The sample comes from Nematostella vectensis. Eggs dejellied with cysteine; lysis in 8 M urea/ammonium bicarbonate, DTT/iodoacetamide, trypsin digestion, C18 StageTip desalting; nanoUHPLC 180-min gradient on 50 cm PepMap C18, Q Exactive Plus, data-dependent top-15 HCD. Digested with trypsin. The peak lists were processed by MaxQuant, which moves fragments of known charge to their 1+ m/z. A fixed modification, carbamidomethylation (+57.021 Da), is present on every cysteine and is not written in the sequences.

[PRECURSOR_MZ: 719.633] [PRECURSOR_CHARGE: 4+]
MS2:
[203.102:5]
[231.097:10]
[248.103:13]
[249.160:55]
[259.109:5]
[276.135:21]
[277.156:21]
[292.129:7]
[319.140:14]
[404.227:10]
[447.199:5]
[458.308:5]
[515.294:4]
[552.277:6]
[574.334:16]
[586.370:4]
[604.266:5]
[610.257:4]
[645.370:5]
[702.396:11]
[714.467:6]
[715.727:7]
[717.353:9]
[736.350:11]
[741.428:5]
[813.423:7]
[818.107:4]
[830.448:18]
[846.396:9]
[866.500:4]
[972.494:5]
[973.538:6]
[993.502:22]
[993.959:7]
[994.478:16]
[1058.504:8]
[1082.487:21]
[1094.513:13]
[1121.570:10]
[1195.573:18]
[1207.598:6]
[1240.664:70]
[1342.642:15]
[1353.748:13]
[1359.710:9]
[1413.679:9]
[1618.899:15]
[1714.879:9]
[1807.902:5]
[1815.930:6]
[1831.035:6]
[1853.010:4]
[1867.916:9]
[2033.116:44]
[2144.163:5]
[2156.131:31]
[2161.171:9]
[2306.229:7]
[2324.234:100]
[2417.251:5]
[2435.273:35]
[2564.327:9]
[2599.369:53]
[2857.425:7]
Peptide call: YIFQYQSDVIHKIPNEAN(+0.98)KQIGLR (75%) or YIFQYQSDVIHKIPN(+0.98)EANKQIGLR (20%)
Organism: Nematostella vectensis; Measured neutral mass: 2874.503 Da
Annotation, taking the likeliest candidate: {"a2+": 249.160, "int. FQ": 276.135, "b2+": 277.156, "int. QY": 292.129, "y4+": 458.308, "y9++": 515.294, "b4+": 552.277, "y5+": 586.370, "y6+": 714.467, "y13++": 741.428, "y21+++": 818.107, "y15++": 866.500, "y17++": 973.538, "y11+": 1240.664, "y12+": 1353.748, "y14+": 1618.899, "b14-H2O+": 1714.879, "y16+": 1831.035, "y18+": 2033.116, "y19-NH3+": 2144.163, "y19+": 2161.171, "y20-H2O+": 2306.229, "y20+": 2324.234, "y21-NH3+": 2435.273, "y22+": 2599.369}